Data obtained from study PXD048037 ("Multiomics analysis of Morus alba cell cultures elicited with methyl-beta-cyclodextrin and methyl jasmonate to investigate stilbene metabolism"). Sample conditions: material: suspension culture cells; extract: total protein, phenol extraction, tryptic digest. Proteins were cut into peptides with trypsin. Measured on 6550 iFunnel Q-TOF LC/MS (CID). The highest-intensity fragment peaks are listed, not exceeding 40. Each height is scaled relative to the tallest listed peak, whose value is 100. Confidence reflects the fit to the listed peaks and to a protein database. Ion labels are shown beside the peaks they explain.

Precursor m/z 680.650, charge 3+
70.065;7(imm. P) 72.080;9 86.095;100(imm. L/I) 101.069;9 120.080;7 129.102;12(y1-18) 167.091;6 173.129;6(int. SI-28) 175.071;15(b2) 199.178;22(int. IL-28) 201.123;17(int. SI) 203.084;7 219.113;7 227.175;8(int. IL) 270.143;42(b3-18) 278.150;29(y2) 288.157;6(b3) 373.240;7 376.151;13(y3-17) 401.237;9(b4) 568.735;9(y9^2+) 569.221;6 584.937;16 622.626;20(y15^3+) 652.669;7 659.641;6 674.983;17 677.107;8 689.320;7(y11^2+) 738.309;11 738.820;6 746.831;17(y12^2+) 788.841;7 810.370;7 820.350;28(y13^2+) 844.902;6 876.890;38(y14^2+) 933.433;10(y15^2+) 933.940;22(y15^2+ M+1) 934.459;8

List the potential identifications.
SSILM[+15.9949]DIKPWDDETDMK (confidence 99%)